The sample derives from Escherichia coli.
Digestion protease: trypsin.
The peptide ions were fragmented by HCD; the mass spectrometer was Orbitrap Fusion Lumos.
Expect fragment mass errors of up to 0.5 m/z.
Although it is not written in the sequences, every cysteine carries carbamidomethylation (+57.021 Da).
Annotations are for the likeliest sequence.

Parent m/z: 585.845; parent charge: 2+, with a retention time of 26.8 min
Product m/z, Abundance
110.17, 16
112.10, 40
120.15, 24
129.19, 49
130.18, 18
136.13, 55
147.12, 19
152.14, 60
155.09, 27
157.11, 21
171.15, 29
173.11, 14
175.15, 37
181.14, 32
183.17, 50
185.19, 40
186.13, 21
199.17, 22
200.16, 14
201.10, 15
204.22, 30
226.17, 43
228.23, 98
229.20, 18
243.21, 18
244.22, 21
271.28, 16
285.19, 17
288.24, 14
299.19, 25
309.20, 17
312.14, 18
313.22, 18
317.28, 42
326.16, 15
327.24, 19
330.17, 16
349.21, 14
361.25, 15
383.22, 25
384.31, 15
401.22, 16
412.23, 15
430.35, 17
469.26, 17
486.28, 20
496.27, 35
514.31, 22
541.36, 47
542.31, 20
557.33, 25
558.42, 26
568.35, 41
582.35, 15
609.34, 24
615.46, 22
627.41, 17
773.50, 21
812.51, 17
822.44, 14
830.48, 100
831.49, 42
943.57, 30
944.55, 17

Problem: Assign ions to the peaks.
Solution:
| m/z | ion |
|---|---|
| 129.19 | b2 or y1-H2O |
| 147.12 | y1 |
| 204.22 | y2 |
| 228.23 | b3 |
| 313.22 | a4 |
| 317.28 | y3 |
| 430.35 | y4 |
| 541.36 | y6-NH3 |
| 542.31 | y6-NH3 13C |
| 558.42 | y6 |
| 615.46 | y7 |
| 773.50 | y9 |
| 812.51 | y10-H2O |
| 830.48 | y10 |
| 831.49 | y10 13C |
| 943.57 | y11 |
| 944.55 | y11 13C |

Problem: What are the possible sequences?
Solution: GAVIGGTGGAILGK [very strong]

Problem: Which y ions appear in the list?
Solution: y1, y2, y3, y4, y6, y7, y9, y10 and y11.

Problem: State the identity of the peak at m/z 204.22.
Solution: What appears at m/z 204.22 is y2, namely the last 2 residues (GK), charge 1+.

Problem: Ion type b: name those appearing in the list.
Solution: b3.